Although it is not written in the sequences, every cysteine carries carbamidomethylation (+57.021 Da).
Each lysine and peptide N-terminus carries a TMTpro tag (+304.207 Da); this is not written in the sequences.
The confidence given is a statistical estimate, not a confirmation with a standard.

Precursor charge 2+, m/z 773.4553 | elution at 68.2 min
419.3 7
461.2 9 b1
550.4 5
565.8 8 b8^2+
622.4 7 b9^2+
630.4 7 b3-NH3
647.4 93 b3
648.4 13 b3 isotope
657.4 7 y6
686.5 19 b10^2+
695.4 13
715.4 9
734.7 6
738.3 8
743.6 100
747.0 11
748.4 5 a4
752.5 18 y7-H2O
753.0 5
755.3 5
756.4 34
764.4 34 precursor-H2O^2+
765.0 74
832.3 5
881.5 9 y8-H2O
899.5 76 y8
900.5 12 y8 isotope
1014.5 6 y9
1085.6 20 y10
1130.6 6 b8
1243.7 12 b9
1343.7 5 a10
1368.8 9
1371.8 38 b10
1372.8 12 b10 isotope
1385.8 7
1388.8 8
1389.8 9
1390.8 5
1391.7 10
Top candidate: RADELGALLQR
Assignment confidence: 99%
Mods: only the fixed ones; Molecular formula: C60[13C]7H117N19[15N]2O20; Calculated monoisotopic mass: 1544.8959 Da; Precursor error: +0.1 ppm; Cleavages seen: 7 of 10; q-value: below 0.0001; Observed mass: 1544.896 Da; Stretches of unproven order: E4-L5, G6-L8

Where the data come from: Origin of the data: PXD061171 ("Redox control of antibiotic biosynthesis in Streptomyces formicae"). Sample from Streptomyces formicae. The sample: material: whole-cell biomass; medium: SFM agar; time: 5 days growth. The protein sample was treated with trypsin for digestion. Acquisition: CID on Orbitrap Eclipse. Expect fragment mass errors of up to 0.5 m/z.